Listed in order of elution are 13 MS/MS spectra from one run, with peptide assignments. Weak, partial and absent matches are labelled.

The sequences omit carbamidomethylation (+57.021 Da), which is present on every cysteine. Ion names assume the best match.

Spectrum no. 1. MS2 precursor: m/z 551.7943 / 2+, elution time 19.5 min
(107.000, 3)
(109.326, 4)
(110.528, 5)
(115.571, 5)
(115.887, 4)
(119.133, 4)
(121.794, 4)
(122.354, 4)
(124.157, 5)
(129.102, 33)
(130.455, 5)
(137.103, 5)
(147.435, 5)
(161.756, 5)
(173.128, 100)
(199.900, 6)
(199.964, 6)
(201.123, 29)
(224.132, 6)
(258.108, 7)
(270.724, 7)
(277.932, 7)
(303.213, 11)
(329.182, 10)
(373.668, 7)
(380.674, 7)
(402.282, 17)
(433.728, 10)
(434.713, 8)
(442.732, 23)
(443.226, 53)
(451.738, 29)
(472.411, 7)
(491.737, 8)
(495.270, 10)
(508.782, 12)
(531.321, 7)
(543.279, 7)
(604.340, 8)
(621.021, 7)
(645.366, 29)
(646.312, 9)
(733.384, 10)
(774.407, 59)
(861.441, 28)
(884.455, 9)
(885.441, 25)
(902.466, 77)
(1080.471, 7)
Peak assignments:
- 129.10: y1-H2O
- 173.13: a2
- 201.12: b2
- 258.11: internal-QE
- 303.21: y2
- 329.18: b3
- 402.28: y3
- 442.73: y7-H2O^2
- 443.23: y7-NH3^2
- 451.74: y7^2
- 531.32: y4
- 543.28: parent-NH3^2
- 645.37: y5
- 774.41: y6
- 884.46: y7-H2O
- 885.44: y7-NH3
- 902.47: y7
First choice: SLQENEVRK
How sure: 99%

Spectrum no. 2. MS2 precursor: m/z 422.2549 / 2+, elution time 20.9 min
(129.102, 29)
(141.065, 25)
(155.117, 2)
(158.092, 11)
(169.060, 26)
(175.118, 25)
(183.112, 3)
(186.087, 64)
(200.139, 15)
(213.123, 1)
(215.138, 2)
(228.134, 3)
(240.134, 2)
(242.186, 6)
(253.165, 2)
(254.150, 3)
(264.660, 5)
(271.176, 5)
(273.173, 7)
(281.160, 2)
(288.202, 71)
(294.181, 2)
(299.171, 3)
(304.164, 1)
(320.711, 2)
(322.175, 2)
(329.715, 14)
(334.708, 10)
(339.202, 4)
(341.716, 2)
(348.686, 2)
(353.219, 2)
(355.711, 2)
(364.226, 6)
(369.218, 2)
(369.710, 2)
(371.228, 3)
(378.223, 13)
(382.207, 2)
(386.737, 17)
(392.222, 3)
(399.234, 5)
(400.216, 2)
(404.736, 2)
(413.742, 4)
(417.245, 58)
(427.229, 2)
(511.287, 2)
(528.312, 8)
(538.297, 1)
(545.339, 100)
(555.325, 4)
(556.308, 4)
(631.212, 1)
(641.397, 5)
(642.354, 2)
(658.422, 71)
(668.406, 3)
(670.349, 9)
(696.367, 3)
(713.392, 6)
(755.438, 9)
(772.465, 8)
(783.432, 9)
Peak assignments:
- 158.09: a2
- 169.06: b2-NH3
- 175.12: y1
- 186.09: b2
- 200.14: internal-NL-CO
- 228.13: internal-NL
- 242.19: internal-LK
- 264.66: y4-NH3^2
- 271.18: a3
- 273.17: y4^2
- 281.16: b3-H2O
- 288.20: y2
- 299.17: b3
- 320.71: y5-H2O^2
- 329.72: y5^2
- 353.22: internal-LKE-H2O
- 371.23: internal-LKE
- 378.22: y6-NH3^2
- 386.74: y6^2
- 399.23: y3-H2O
- 400.22: y3-NH3
- 413.74: parent-NH3^2
- 417.25: y3
- 528.31: y4-NH3
- 538.30: b5-H2O
- 545.34: y4
- 556.31: b5
- 641.40: y5-NH3
- 658.42: y5
- 755.44: y6-NH3
- 772.47: y6
First choice: ANLKEIR
How sure: 99%

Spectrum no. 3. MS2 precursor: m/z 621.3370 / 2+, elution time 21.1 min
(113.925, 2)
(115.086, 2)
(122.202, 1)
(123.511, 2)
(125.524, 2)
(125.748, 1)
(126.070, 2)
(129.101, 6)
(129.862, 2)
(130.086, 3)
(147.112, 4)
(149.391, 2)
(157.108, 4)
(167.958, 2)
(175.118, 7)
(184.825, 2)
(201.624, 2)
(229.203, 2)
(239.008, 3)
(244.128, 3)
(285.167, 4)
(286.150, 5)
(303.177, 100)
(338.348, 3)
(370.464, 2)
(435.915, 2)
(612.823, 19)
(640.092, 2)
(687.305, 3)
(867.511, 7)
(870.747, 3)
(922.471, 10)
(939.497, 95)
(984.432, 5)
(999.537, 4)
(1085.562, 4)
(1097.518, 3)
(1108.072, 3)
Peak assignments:
- 157.11: y1-H2O
- 175.12: y1
- 285.17: y2-H2O
- 286.15: y2-NH3
- 303.18: y2
- 612.82: parent-NH3^2
- 922.47: b9-NH3
- 939.50: b9
- 1085.56: y10
First choice: RLQGQGIADQR
How sure: 90%

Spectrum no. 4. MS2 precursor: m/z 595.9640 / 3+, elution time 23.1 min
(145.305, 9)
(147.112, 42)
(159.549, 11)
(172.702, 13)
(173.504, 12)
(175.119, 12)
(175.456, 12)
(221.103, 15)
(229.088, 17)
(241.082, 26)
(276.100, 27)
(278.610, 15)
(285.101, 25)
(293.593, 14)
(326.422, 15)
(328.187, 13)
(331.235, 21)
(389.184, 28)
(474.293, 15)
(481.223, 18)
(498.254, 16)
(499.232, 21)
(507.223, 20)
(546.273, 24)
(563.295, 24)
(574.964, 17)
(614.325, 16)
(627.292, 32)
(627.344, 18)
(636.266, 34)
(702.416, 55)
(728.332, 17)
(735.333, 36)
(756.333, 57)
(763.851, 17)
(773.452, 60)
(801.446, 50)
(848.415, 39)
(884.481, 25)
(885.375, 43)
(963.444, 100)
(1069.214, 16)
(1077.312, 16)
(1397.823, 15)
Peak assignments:
- 147.11: y1
- 221.10: b2-CH4SO
- 285.10: b2
- 331.24: y3
- 481.22: b4-H2O
- 499.23: b4
- 507.22: b8^2
- 563.30: b5-CH4SO
- 627.29: b5
- 702.42: y7
- 728.33: b13^2
- 756.33: b6
- 763.85: b14^2
- 773.45: y8
- 884.48: y9-NH3
- 885.38: b7
First choice: HM[+15.9949]LTQEEQAGAKDALK
How sure: 99%
Looks chimeric with: VKDLVEECAK (2+, m/z 595.81): y5 636.27, y6 735.33, y7 848.42, y8 963.44

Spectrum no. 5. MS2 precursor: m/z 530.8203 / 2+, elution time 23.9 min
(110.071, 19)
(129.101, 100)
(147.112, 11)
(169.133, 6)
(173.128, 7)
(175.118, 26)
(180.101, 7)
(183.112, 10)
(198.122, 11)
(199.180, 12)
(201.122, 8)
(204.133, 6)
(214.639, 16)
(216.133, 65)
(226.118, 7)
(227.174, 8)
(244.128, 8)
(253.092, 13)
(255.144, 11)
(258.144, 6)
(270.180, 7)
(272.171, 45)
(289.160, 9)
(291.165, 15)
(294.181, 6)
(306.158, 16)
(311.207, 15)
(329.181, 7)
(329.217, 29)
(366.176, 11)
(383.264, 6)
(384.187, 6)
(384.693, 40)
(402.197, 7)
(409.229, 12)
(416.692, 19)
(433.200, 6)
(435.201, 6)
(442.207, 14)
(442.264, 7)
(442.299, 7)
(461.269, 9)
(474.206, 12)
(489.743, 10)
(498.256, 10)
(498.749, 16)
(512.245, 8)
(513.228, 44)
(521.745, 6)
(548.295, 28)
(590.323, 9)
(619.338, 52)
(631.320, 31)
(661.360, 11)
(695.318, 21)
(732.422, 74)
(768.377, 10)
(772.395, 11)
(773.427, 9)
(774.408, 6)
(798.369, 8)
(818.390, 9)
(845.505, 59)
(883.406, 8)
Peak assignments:
- 129.10: y1-H2O
- 147.11: y1
- 198.12: b2-H2O
- 204.13: y2
- 216.13: b2
- 258.14: internal-SGL
- 291.17: y3
- 311.21: b3-H2O
- 329.18: internal-IASG
- 329.22: b3
- 442.30: b4
- 461.27: y5
- 619.34: y7
- 732.42: y8
- 845.51: y9
First choice: SKIIASGLSGK
How sure: 99%

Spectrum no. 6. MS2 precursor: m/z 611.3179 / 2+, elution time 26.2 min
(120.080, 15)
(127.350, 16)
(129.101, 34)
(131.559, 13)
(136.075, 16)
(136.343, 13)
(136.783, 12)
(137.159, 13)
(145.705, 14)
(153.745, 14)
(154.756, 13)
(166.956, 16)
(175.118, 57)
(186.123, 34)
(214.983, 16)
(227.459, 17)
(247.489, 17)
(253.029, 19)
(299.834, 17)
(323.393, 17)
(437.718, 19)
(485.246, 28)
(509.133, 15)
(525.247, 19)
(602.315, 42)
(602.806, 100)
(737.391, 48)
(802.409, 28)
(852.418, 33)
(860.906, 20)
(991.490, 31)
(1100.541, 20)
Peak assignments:
- 120.08: imm(F)
- 175.12: y1
- 186.12: a2
- 485.25: b4
- 602.32: parent-H2O^2
- 602.81: parent-NH3^2
- 737.39: y7
- 802.41: b7
- 852.42: y8
- 991.49: y9-NH3
First choice: NVRDFGIASSR
How sure: 90%

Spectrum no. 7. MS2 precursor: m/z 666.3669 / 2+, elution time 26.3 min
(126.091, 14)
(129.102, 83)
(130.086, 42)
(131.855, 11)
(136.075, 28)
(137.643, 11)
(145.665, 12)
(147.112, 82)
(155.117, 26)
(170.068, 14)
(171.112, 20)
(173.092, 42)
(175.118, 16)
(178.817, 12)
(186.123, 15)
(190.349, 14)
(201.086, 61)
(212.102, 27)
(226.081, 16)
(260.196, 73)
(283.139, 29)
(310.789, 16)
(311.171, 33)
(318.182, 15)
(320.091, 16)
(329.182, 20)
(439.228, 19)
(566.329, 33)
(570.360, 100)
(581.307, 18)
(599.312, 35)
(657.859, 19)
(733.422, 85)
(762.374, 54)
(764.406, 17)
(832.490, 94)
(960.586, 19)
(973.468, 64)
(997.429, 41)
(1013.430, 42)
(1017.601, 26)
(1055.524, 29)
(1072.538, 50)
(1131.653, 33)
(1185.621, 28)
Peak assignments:
- 129.10: y1-H2O
- 130.09: y1-NH3
- 136.08: imm(Y)
- 147.11: y1
- 173.09: a2
- 186.12: internal-GK
- 201.09: b2
- 212.10: internal-PN
- 260.20: y2
- 311.17: internal-PNV
- 566.33: y10^2
- 570.36: y5
- 581.31: b6-H2O
- 599.31: b6
- 657.86: parent-NH3^2
- 733.42: y6
- 762.37: b7
- 832.49: y7
- 960.59: y8
- 973.47: b9
- 1017.60: y9
- 1072.54: b10
- 1131.65: y10
- 1185.62: b11
First choice: AENGKVYPNVLK
How sure: 99%

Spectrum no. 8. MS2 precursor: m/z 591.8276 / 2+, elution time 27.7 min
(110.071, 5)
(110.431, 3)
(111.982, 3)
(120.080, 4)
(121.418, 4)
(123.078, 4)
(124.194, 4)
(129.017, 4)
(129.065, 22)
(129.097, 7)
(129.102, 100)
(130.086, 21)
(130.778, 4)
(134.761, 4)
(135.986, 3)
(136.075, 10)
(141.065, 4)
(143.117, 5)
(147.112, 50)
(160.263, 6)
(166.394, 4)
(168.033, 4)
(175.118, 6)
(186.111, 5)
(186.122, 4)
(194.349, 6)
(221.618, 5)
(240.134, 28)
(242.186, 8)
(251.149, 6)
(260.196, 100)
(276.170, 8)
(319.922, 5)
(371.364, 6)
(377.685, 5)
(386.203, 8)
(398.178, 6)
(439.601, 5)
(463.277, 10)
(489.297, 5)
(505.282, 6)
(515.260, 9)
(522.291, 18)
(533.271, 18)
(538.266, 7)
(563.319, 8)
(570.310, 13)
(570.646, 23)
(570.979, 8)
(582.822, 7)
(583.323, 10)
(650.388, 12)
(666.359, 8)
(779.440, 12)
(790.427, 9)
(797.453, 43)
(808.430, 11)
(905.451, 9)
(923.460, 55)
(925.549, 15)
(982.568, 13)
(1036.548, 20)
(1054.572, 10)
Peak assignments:
- 120.08: imm(F)
- 129.07: b2
- 129.10: y1-H2O
- 130.09: y1-NH3
- 147.11: y1
- 242.19: y2-H2O
- 260.20: y2
- 276.17: internal-KF
- 386.20: b4
- 463.28: y7^2
- 515.26: b5-H2O
- 522.29: y4
- 533.27: b5
- 538.27: internal-FKFD
- 563.32: y9^2
- 582.82: parent-H2O^2
- 650.39: y5
- 779.44: y6-H2O
- 790.43: b7-H2O
- 797.45: y6
- 808.43: b7
- 905.45: b8-H2O
- 923.46: b8
- 925.55: y7
- 1036.55: b9
First choice: GAEKFKFDLK
How sure: 99%

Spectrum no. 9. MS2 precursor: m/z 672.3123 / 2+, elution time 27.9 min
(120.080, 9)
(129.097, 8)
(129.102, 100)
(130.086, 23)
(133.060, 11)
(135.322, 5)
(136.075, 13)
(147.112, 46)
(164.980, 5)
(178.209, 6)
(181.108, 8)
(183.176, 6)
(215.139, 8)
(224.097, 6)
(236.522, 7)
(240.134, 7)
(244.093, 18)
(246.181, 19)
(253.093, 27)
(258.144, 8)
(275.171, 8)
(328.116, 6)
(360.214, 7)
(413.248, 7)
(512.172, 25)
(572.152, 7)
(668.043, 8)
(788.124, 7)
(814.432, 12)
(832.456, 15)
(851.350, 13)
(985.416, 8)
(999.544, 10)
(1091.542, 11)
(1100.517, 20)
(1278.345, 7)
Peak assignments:
- 120.08: imm(F)
- 129.10: y1-H2O
- 130.09: y1-NH3
- 147.11: y1
- 253.09: b2
- 258.14: y2-NH3
- 275.17: y2
- 512.17: b5
- 832.46: y7
- 851.35: b8
- 1091.54: y10
First choice: HDSGDPIEFAQK
How sure: 90%

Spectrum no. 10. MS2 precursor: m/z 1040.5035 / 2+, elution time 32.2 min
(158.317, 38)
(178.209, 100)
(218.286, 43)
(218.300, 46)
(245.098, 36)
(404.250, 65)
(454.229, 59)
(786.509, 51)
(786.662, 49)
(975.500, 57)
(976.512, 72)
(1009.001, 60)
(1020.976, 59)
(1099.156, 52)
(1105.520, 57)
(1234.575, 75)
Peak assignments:
- 404.25: y4
- 975.50: b8
- 1105.52: y10
- 1234.58: y11
First choice: KM[+15.9949]TEINLEACQNIDSAVK
How sure: 60%
Competing matches: other - 40%

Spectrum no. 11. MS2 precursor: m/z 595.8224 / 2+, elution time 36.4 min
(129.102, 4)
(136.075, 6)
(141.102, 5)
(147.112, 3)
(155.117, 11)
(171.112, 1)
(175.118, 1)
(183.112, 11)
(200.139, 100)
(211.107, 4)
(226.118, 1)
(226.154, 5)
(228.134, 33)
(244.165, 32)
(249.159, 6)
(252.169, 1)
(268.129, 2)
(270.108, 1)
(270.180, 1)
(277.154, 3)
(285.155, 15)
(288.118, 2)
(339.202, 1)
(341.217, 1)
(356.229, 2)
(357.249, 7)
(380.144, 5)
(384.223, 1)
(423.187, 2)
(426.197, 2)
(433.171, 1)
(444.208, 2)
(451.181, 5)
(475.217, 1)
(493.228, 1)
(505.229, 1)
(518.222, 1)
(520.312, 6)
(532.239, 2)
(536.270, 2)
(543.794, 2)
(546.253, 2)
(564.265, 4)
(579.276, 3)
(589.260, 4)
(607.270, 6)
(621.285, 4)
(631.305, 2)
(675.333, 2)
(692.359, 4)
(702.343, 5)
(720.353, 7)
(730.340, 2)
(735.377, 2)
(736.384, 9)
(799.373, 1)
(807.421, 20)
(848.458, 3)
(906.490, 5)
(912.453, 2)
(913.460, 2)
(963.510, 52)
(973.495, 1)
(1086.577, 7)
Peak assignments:
- 129.10: y1-H2O
- 136.08: imm(Y)
- 147.11: y1
- 171.11: internal-IG
- 200.14: a2
- 211.11: b2-NH3
- 226.15: y2-H2O
- 228.13: b2
- 244.17: y2
- 249.16: internal-YL-CO
- 268.13: b3-NH3
- 270.11: internal-ASE-H2O
- 270.18: internal-IGV
- 277.15: internal-YL
- 285.16: b3
- 288.12: internal-ASE
- 341.22: internal-IGVA
- 356.23: a4
- 357.25: y3
- 380.14: internal-SEY
- 384.22: b4
- 451.18: internal-ASEY
- 493.23: internal-SEYL
- 520.31: y4
- 736.38: y6
- 807.42: y7
- 906.49: y8
- 963.51: y9
First choice: NIGVASEYLPK
How sure: 99%

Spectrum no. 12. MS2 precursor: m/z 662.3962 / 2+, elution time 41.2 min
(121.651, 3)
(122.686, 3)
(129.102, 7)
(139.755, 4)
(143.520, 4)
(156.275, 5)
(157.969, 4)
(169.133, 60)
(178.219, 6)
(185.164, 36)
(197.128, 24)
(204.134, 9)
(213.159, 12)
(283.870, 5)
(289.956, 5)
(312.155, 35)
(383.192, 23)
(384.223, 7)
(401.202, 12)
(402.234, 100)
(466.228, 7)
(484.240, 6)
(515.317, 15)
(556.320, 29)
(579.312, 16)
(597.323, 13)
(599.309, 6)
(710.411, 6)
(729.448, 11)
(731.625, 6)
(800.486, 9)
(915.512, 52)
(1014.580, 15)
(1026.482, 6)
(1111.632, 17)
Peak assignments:
- 129.10: y1-H2O
- 169.13: internal-VP-CO
- 185.16: a2
- 197.13: internal-VP
- 204.13: y2
- 213.16: b2
- 312.16: internal-PVD
- 383.19: internal-PVDA
- 384.22: y4-H2O
- 401.20: internal-DATL
- 402.23: y4
- 484.24: internal-PVDAT
- 515.32: y5
- 556.32: y11^2
- 597.32: internal-PVDATL
- 729.45: y7
- 800.49: y8
- 915.51: y9
- 1014.58: y10
- 1111.63: y11
First choice: IVPVDATLIPTGK
How sure: 99%

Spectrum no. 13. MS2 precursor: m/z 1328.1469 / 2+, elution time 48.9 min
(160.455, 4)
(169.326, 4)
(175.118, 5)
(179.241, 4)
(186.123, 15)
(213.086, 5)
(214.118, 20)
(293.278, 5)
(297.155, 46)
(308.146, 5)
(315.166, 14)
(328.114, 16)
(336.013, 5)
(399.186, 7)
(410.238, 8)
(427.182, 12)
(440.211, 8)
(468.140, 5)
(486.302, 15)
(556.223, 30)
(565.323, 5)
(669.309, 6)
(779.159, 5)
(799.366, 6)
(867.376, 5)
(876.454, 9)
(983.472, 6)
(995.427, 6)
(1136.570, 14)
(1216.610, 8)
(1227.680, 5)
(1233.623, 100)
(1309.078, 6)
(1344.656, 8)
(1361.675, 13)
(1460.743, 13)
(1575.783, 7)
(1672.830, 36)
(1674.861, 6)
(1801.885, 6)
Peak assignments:
- 175.12: y1
- 186.12: a2
- 213.09: internal-PD
- 214.12: b2
- 297.16: b3-H2O
- 315.17: b3
- 328.11: internal-PDD
- 410.24: b4-H2O
- 427.18: internal-PDDV
- 440.21: internal-PDVQ
- 556.22: internal-PDDVE
- 876.45: y8
- 983.47: b9
- 1136.57: y10
- 1216.61: y11-NH3
- 1233.62: y11
- 1344.66: y12-NH3
- 1361.68: y12
- 1460.74: y13
- 1575.78: y14
- 1672.83: y15
- 1801.89: y16
First choice: NVTLPDDVEPDVQPPYGPTGEIFR
How sure: 90%

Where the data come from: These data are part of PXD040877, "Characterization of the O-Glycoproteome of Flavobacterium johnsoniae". The sample originates from Flavobacterium johnsoniae UW101. Sample details: strain: UW101; extract: SDS-PAGE gel bands, trypsin digest. Protein digestion was performed with trypsin. MS used: Orbitrap Fusion Lumos.